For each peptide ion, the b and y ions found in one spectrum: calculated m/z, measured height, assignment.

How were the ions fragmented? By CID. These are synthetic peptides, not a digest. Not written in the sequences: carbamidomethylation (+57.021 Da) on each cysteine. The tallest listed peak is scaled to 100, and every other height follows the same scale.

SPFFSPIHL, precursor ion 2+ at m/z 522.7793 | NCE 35
185.092|10 b2
240.152|1 y4++
269.161|12 y2
283.668|1 y5++
332.160|26 b3
357.203|1 y6++
382.245|6 y3
430.737|36 y7++
457.232|49 b8++
479.229|100 b4
479.263|100 y8++
479.298|100 y4
566.261|98 b5
566.330|98 y5
663.314|1 b6
713.398|58 y6
776.398|12 b7
860.466|39 y7
913.457|1 b8
957.519|1 y8

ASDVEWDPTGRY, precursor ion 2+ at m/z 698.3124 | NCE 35
274.103|10 b3
338.182|2 y2
373.172|13 b4
395.204|8 y3
447.709|1 y7++
496.251|3 y4
502.214|28 b5
512.230|1 y8++
561.764|2 y9++
593.304|100 y5
607.775|51 b11++
619.278|3 y10++
662.794|2 y11++
688.294|27 b6
708.331|53 y6
803.321|41 b7
894.410|67 y7
900.373|1 b8
1001.421|4 b9
1023.453|42 y8
1058.443|1 b10
1122.521|5 y9
1214.544|2 b11
1237.548|2 y10
1324.580|1 y11

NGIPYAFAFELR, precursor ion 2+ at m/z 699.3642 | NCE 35
285.156|24 b3
288.203|1 y2
382.208|1 b4
417.246|1 y3
427.232|1 y7++
545.272|1 b5
557.290|25 y9++
564.314|2 y4
613.832|2 y10++
616.309|1 b6
635.351|2 y5
642.343|1 y11++
763.377|1 b7
782.420|2 y6
834.414|1 b8
853.457|1 y7
981.483|1 b9
1016.520|1 y8
1110.526|1 b10
1113.573|100 y9
1223.609|1 b11
1226.657|1 y10

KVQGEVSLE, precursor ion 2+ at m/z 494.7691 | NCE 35
148.060|21 y1
207.129|1 b4++
228.171|3 b2
261.145|19 y2
321.184|1 b6++
348.177|26 y3
356.229|23 b3
364.701|2 b7++
413.251|13 b4
421.243|14 b8++
447.245|40 y4
542.293|48 b5
576.288|1 y5
633.309|25 y6
641.362|55 b6
728.394|34 b7
761.368|7 y7
841.478|100 b8
860.436|2 y8

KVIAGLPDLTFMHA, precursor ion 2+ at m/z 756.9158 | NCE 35
227.114|4 y2
228.171|1 b2
340.229|1 b7++
341.255|6 b3
358.154|3 y3
412.292|9 b4
454.284|4 b9++
466.221|1 y8++
469.313|6 b5
505.223|5 y4
551.273|1 y10++
578.342|1 b11++
582.397|49 b6
586.792|1 y11++
606.270|5 y5
643.334|2 y12++
679.450|1 b7
692.868|1 y13++
712.392|39 b13++
719.354|17 y6
794.477|11 b8
834.381|3 y7
907.561|4 b9
931.434|100 y8
1008.609|6 b10
1044.518|9 y9
1101.540|32 y10
1155.677|8 b11
1172.577|27 y11
1285.661|26 y12
1286.718|39 b12
1384.729|8 y13

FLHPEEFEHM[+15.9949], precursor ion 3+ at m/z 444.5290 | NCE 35
152.060|1 y2++
166.053|15 y1
248.139|2 b4++
261.160|10 b2
290.115|21 y4++
303.112|13 y2
312.661|33 b5++
354.637|4 y5++
377.182|40 b6++
398.219|70 b3
419.158|2 y6++
432.155|35 y3
450.716|2 b7++
467.684|100 y7++
495.271|2 b4
515.237|4 b8++
536.214|80 y8++
579.223|43 y4
583.767|48 b9++
592.756|65 y9++
624.314|11 b5
708.266|17 y5
753.357|20 b6
837.308|3 y6
900.425|1 b7
934.361|12 y7
1029.468|3 b8

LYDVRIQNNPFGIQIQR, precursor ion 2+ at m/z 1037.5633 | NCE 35
303.178|1 y2
392.182|1 b3
416.262|1 y3
491.250|1 b4
544.320|1 y4
607.320|1 b10++
647.351|1 b5
657.404|1 y5
709.365|1 b12++
714.391|1 y12++
714.426|1 y6
760.435|1 b6
841.976|100 y14++
861.494|1 y7
886.478|1 b15++
888.494|1 b7
899.490|3 y15++
950.507|1 b16++
958.547|6 y8
981.021|1 y16++
1002.537|2 b8
1072.590|2 y9
1116.580|3 b9
1186.633|2 y10
1213.632|1 b10
1314.691|2 y11
1360.701|1 b11
1417.722|1 b12
1427.775|2 y12
1530.806|1 b13
1583.876|1 y13
1658.865|1 b14
1682.945|1 y14
1771.949|1 b15
1797.972|1 y15
1900.008|2 b16

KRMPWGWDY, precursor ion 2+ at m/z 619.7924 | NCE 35
182.081|1 y1
257.152|1 b4++
285.203|4 b2
297.108|4 y2
350.192|1 b5++
378.702|1 b6++
416.244|4 b3
471.742|15 b7++
483.187|1 y3
513.297|1 b4
529.255|100 b8++
540.209|1 y4
699.376|10 b5
726.288|1 y5
756.397|6 b6
823.341|4 y6
942.477|5 b7
954.381|4 y7
1057.504|1 b8
1110.483|3 y8

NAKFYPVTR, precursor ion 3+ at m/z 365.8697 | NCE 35
138.587|1 y2++
175.119|2 y1
186.087|3 b2
231.129|1 b4++
236.648|100 y4++
276.167|34 y2
312.661|16 b5++
314.182|1 b3
318.179|3 y5++
361.187|1 b6++
375.235|29 y3
391.713|2 y6++
410.721|18 b7++
455.761|12 y7++
461.245|5 b8++
461.251|5 b4
472.288|51 y4
491.279|10 y8++
624.314|37 b5
635.351|1 y5
721.367|1 b6
782.420|1 y6
820.435|1 b7